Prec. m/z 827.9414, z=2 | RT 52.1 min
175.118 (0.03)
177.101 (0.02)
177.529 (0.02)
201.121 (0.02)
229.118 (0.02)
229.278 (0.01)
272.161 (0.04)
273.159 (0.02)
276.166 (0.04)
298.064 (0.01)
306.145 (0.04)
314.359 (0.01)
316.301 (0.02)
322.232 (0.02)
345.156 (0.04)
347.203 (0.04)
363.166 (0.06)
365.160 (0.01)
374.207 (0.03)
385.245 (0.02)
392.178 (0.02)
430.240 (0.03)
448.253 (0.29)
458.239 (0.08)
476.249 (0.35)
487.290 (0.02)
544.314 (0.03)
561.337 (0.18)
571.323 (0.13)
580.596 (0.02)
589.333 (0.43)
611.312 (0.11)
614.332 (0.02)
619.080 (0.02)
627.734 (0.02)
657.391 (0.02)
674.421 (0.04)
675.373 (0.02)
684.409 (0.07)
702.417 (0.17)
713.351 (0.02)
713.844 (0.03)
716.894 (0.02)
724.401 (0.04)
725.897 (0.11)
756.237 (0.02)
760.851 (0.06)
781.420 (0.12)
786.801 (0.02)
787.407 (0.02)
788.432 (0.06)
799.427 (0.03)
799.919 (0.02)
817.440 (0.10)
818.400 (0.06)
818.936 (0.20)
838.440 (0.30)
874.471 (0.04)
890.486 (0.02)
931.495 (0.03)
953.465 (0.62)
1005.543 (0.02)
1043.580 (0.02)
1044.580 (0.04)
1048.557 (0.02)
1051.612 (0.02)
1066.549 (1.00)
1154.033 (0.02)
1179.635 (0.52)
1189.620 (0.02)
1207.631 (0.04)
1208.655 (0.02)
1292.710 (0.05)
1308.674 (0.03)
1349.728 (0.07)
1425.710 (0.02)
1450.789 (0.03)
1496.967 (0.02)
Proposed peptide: GFTGLIIDGGLYTATR
Conf.: 0.99
Modifications: none | Molecular formula: C75H119N19O23 | Theoretical neutral mass: 1653.8726 Da | Mass error: -2.6 ppm | Matched intensity: 88% | Bond coverage: 15 of 15 | Precursor neutral mass: 1653.868 Da
Peak labels: [(175.118, "y_1"), (177.101, "a_2"), (201.121, "int. ID-CO"), (229.118, "int. ID"), (272.161, "int. TGL"), (276.166, "y_2"), (306.145, "b_3"), (345.156, "b_4-H2O"), (347.203, "y_3"), (363.166, "b_4"), (385.245, "int. TGLI"), (430.240, "y_4-H2O"), (448.253, "y_4"), (458.239, "b_5-H2O"), (476.249, "b_5"), (561.337, "a_6"), (571.323, "b_6-H2O"), (589.333, "b_6"), (611.312, "y_5"), (674.421, "a_7"), (675.373, "y_13++"), (684.409, "b_7-H2O"), (702.417, "b_7"), (716.894, "y_14-H2O++"), (724.401, "y_6"), (725.897, "y_14++"), (781.420, "y_7"), (799.427, "y_15++"), (817.440, "b_8"), (818.936, "precursor-H2O++"), (838.440, "y_8"), (874.471, "b_9"), (931.495, "b_10"), (953.465, "y_9"), (1044.580, "b_11"), (1066.549, "y_10"), (1179.635, "y_11"), (1189.620, "b_12-H2O"), (1207.631, "b_12"), (1292.710, "y_12"), (1308.674, "b_13"), (1349.728, "y_13"), (1450.789, "y_14")]

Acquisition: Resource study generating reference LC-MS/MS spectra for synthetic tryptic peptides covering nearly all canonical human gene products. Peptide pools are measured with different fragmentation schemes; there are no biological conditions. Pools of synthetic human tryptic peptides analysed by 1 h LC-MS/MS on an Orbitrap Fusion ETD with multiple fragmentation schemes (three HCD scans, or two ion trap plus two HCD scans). Fragment ions were generated by HCD. Source: synthetic peptides.